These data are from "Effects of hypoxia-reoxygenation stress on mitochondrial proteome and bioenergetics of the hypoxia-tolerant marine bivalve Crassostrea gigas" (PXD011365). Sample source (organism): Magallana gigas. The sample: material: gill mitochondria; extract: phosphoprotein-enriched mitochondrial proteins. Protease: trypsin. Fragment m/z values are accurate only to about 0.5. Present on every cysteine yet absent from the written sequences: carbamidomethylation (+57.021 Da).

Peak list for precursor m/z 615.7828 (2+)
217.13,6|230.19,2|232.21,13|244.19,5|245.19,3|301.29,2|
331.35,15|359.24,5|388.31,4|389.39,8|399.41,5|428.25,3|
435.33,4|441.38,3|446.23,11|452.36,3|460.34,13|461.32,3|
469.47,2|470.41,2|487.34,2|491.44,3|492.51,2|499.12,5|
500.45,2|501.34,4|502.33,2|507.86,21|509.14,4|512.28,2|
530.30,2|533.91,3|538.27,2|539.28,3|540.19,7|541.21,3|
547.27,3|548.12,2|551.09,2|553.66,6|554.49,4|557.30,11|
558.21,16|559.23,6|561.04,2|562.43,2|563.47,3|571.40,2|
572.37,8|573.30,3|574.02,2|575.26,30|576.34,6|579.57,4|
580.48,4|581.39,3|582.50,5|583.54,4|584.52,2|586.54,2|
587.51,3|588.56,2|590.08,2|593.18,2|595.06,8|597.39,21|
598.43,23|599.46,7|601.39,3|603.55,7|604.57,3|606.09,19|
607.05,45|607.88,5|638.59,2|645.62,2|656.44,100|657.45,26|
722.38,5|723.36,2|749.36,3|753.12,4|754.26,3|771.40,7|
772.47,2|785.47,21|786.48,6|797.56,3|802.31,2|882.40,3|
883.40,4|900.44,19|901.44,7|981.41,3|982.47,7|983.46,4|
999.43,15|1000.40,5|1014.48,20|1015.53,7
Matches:
1. SENDEPVEVGR (99%)
Explained intensity: 60%
Bond coverage: 7 of 10
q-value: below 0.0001
Precursor neutral mass: 1229.551 Da
Order not fixed by the main ion series: N3-D4, P6-V7, G10-R11
Peak annotations: b2 = 217.13, y2 = 232.21, y3 = 331.35, b4-H2O = 428.25, b4 = 446.23, y4 = 460.34, y4 iso1 = 461.32, y9(2+) = 507.86, b5-H2O = 557.30, b5-NH3 = 558.21, b5-NH3 iso1 = 559.23, y10(2+) = 572.37, b5 = 575.26, b5 iso1 = 576.34, precursor-H2O(2+) = 607.05, y6 = 656.44, y6 iso1 = 657.45, b7 = 771.40, b7 iso1 = 772.47, y7 = 785.47, y7 iso1 = 786.48, b8 or y8 = 900.44, b9-NH3 = 982.47, b9-NH3 iso1 = 983.46, b9 = 999.43, b9 iso1 = 1000.40, y9 = 1014.48, y9 iso1 = 1015.53